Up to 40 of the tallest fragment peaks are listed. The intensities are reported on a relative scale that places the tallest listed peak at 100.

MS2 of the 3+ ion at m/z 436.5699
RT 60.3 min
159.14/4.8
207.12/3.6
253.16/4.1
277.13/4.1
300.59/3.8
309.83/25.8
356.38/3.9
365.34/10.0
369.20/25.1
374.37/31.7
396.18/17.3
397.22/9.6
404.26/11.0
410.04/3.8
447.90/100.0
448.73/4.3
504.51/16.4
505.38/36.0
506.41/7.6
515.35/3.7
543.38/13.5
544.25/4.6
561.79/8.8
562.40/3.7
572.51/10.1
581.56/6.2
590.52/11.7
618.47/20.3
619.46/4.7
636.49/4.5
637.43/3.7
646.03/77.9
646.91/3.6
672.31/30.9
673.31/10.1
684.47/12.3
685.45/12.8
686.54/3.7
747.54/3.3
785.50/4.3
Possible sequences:
* QGDIFELTTRK	confident, 99%
Calculated monoisotopic mass: 1306.6881 Da
Intensity explained: 65%
Bond coverage: 8 of 10
Source protein: Small ribosomal subunit protein uS4 (rpsD, Q5ZZW4)
Order not fixed by the main ion series: T9-K11
Fragment annotation: y3 = 404.26, y4 = 505.38, y5 = 618.47, y5++ = 309.83, y6 = 747.54, y6++ = 374.37, y7++ = 447.90, y8++ = 504.51, y9++ = 561.79, y10++ = 590.52, y6-H2O++ = 365.34, b4-H2O = 396.18, b5-H2O = 543.38, b6-H2O = 672.31, b7-H2O = 785.50, b10-H2O++ = 572.51, y4 isotope = 506.41, b5-H2O isotope = 544.25, y5 isotope = 619.46, b6-H2O isotope = 673.31

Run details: The study's record names Mesomycoplasma hyopneumoniae 232 and Mycoplasma feriruminatoris. Recorded for this sample: strain: 232; material: cells; medium: Hayflick medium without glucose with 0.5% sodium pyruvate; time: 48 h growth. Proteins were subjected to digestion with trypsin. Acquisition: CID on LTQ Orbitrap Velos. The fragment scans are low resolution (about ±0.5 m/z).